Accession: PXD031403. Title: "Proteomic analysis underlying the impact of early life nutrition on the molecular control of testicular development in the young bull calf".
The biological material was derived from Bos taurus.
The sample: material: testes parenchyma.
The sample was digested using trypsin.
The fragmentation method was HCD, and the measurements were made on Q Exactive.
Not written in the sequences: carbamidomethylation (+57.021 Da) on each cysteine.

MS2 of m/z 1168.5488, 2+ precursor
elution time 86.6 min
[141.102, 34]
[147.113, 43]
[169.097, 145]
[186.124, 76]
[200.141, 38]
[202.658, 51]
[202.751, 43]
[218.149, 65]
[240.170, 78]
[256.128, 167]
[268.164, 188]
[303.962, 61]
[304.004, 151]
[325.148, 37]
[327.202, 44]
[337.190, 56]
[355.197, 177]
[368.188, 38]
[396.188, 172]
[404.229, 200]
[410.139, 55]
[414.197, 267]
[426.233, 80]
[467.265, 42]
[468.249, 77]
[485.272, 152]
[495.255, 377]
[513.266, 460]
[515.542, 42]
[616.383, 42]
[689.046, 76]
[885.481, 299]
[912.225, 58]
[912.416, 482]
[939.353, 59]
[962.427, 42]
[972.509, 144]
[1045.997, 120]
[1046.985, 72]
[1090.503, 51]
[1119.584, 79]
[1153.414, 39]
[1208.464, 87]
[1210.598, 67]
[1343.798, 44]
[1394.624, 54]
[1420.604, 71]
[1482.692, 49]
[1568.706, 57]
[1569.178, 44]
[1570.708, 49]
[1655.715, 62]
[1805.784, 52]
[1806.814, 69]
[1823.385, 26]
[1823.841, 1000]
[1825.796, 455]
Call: SASPAVPASSSCDFSPGDLVWAK, near certain, 99%
Modified residues: only the fixed ones
Chemical formula: C102H154N26O35S
Intensity explained: 68%
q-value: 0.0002
From protein: DNA mismatch repair protein (MSH6, A0AAA9SZP1)
Observed mass: 2335.083 Da
Order not shown by the fragments: S1-S3, P4-A5, P7-S9, C12-D13, P16-D18, L19-V20
Explained peaks:
mz,ion
147.113,y(1)
218.149,y(2)
404.229,y(3)
616.383,y(5)
885.481,y(8)
972.509,y(9)
1119.584,y(10)
1394.624,y(12)
1568.706,y(14)
1823.841,y(17)
912.416,y(17)++
1045.997,y(20)++
414.197,b(5)
513.266,b(6)
200.141,y(2)-H2O
1806.814,y(17)-NH3
325.148,b(4)-H2O
396.188,b(5)-H2O
495.255,b(6)-H2O
485.272,a(6)
141.102,int. PA-CO
169.097,int. PA
256.128,int. ASP
268.164,int. PAV
355.197,int. SPAV